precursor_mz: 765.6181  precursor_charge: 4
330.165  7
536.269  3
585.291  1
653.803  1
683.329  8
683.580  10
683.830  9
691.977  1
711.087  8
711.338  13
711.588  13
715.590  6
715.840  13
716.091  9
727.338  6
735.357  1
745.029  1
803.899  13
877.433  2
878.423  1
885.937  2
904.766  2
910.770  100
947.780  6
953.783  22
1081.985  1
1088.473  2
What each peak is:
y16²⁺	803.899
y16³⁺	536.269
y17²⁺	877.433
y17³⁺	585.291
y23³⁺	735.357
y27³⁺	878.423
y28³⁺	910.770
y28⁴⁺	683.329
y29³⁺	953.783
y29⁴⁺	715.590
b3	330.165
b14²⁺	653.803
b15²⁺	727.338
y14-NH3²⁺	711.338
y28⁴⁺+i	683.580
y28⁴⁺+2i	683.830
y29⁴⁺+i	715.840
y29⁴⁺+2i	716.091
Call: SLEPSENVHGAGGAFPASQTPSKPASADGHR
Estimated confidence: 60%
Precursor neutral mass: 3058.443 Da

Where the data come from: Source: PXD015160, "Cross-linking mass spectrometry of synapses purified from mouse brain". Organism(s): Mus musculus. Cross-linking mass spectrometry of mouse hippocampal synaptosomes cross-linked with DSSO to map synaptic protein complexes. Three biologically independent replicates were analysed, each fractionated by strong cation exchange. Conditions of this sample: material: hippocampal synaptosomes; treatment: DSSO cross-linking. enzyme=trypsin. Which instrument and fragmentation? LTQ Orbitrap and CID.